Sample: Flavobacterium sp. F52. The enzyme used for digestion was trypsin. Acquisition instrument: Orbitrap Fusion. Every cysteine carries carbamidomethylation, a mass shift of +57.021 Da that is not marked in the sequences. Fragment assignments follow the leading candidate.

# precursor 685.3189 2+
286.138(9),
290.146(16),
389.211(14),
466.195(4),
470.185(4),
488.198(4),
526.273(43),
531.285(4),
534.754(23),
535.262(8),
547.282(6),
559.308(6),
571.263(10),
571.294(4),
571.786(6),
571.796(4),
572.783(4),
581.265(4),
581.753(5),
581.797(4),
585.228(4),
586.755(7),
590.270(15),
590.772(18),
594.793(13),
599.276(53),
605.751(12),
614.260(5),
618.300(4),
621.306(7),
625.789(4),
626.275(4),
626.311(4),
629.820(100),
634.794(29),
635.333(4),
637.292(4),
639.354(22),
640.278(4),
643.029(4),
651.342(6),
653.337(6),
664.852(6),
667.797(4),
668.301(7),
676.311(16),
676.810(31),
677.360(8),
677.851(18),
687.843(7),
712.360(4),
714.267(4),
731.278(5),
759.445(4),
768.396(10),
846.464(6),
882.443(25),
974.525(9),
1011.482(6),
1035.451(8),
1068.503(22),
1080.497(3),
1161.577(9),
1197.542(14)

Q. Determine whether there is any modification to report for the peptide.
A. No, none to report.

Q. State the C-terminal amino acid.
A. Arginine, written R.

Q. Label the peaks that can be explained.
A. y2 +DR at 290.146 | y3 +V at 389.211 | y4 +H at 526.273 | y5 +L at 639.354 | y6 +E at 768.396 | y7 +N at 882.443 | y8 +E at 1011.482 | y9 +G at 1068.503 | y9 2+ at 534.754 | y10 +E at 1197.542 | y10 2+ at 599.276 | y11 2+ +A at 634.794 | b5 at 488.198 | b7 +NE at 731.278 | b10 +LHV at 1080.497 | y10-H2O 2+ at 590.270 | y10-NH3 2+ at 590.772 | y11-H2O 2+ at 625.789 | y11-NH3 2+ at 626.275 | b5-H2O at 470.185 | b7-NH3 at 714.267 | parent-H2O 2+ at 676.311 | parent-NH3 2+ at 676.810

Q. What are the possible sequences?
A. TAEGENELHVDR
How sure: 0.99